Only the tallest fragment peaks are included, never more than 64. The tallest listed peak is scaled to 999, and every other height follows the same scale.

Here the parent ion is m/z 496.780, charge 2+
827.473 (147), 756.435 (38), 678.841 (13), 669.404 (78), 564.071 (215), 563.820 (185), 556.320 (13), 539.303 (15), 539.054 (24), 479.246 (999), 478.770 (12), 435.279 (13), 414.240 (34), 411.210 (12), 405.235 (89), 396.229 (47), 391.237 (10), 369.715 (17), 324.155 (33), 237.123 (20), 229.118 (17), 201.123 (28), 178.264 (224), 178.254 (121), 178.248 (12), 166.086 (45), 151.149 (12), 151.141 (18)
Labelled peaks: 166.09 = y1 +F, 237.12 = y2 +A, 324.16 = y3 +S, 556.32 = b5, 669.40 = b6 +I, 756.44 = b7 +S, 827.47 = b8 +A, 414.24 = b8^2+, 369.72 = b7-18^2+, 405.24 = b8-18^2+
Assignment: RLQASISAF
Conf.: strong, 85%
Alternatives: SRAGIAISAF [very weak, 15%]
Mods: none
Matched intensity: 21%
Backbone bonds with an ion: 4 of 8
Taxon: Homo sapiens
Order taken from the database: R1-S5

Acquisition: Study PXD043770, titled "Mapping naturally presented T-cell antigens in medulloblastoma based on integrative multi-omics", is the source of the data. Species of origin: Homo sapiens. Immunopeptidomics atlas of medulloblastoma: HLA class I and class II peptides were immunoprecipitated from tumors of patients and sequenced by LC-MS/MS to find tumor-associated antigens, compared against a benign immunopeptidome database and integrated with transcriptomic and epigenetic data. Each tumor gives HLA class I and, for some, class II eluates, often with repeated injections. Conditions of this sample: material: brain tumor tissue; clinical group: medulloblastoma; extract: HLA class I immunoprecipitation (W6/32). Digestion: none; peptides measured without protease treatment. Acquisition details: instrument Orbitrap Fusion Lumos, fragmentation CID.